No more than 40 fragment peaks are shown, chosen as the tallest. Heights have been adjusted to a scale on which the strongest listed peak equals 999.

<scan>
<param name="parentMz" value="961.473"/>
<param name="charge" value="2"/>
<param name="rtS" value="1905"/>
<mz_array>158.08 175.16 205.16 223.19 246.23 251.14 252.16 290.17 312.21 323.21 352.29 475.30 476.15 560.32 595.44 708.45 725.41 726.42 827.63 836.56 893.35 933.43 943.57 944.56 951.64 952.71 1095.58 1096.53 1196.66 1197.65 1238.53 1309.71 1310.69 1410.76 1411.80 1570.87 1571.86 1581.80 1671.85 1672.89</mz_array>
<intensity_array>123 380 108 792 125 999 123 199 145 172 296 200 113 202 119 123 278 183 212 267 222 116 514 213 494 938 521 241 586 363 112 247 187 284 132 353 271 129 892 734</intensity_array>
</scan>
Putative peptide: HLTC[+57.0215]TLTGSPEHLYHR 99%
Modifications: carbamidomethylation on C4; Elemental formula: C83H128N26O25S; Monoisotopic mass: 1920.9265 Da; Bond coverage: 12 of 15; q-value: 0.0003; Protein: Cytochrome c oxidase subunit 10, putative (Tb11.01.4702, Q382M2); Neutral mass: 1920.931 Da; Order not fixed by the main ion series: G8-S9, P10-E11, H12-L13
Matched peaks: y1 (175.16); y2 (312.21); y3 (475.30); y5 (725.41); y7 (951.64); y9 (1095.58); y10 (1196.66); y11 (1309.71); y12 (1410.76); y13 (1570.87); y14 (1671.85); y15++ (893.35); b2 (251.14); b3 (352.29); b6 (726.42); y1-NH3 (158.08); y7-H2O (933.43); b5-H2O (595.44); a2 (223.19); b6-H2O or y5-NH3 (708.45); y14-H2O++ or b7 (827.63); y14++ or y6-H2O (836.56); parent-H2O++ (952.71); y9 isotope (1096.53); y11 isotope (1310.69); y12 isotope (1411.80); y13 isotope (1571.86); y14 isotope (1672.89)

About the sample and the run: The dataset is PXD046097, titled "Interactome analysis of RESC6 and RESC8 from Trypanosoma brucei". Sample species: Trypanosoma brucei. The sample: strain: procyclic form 29-13; material: mitochondrial extract; extract: streptavidin pulldown of biotinylated proteins; genotype: RESC6-TurboID, RESC14 RNAi. Digestion of the proteins employed trypsin. Acquisition details: instrument Orbitrap Fusion Lumos, fragmentation HCD. Fragments were measured at unit resolution, so match them within 0.5 m/z.